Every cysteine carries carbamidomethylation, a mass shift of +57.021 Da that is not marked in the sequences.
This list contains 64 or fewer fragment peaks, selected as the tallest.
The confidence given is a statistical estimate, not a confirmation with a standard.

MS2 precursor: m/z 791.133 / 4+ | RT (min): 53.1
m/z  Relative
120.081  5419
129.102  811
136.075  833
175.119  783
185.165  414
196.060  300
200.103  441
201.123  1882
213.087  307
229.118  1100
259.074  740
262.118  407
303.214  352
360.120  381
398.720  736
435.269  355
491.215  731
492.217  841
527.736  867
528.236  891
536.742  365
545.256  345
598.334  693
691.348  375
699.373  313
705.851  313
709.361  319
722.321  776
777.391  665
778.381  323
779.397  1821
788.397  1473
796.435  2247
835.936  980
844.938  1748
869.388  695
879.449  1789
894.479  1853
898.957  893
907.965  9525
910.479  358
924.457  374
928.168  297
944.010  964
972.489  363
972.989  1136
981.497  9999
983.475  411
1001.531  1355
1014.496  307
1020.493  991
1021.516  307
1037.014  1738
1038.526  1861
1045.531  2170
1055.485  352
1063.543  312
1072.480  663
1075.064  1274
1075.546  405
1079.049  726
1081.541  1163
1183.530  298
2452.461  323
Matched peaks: 175.119 = y1 | 435.269 = y3 | 598.334 = y4 | 699.373 = y5 | 796.435 = y6 | 398.720 = y6^2 | 910.479 = y7 | 1038.526 = y8 | 705.851 = y11^2 | 779.397 = y12^2 | 835.936 = y13^2 | 879.449 = y14^2 | 907.965 = y15^2 | 981.497 = y16^2 | 1045.531 = y17^2 | 1072.480 = b9 | 536.742 = b9^2 | 1183.530 = b20^2 | 1021.516 = y8-NH3 | 898.957 = y15-H2O^2 | 972.489 = y16-H2O^2 | 972.989 = y16-NH3^2 | 1037.014 = y17-NH3^2 | 213.087 = b2-CH4SO | 259.074 = b2-H2O | 360.120 = b3-H2O | 722.321 = b6-H2O | 869.388 = b7-H2O | 492.217 = b8-H2O^2 | 527.736 = b9-H2O^2 | 528.236 = b9-NH3^2 | 200.103 = internal AQ | 201.123 = internal SL | 262.118 = internal FN | 120.081 = imm(F) | 136.075 = imm(Y)
Proposed peptide: EM[Oxidation]TKSFFNAQFGSLFRTDQNPTYFLR, 0.99
Mods: oxidation on M2
Intensity explained: 73%
Bond coverage: 14 of 25
From protein: 5'-nucleotidase domain-containing protein 3 (NT5DC3, Q86UY8)
Organism: Homo sapiens

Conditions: Organism of origin: Homo sapiens. Protein digestion was performed with trypsin. Fragmentation was carried out by HCD.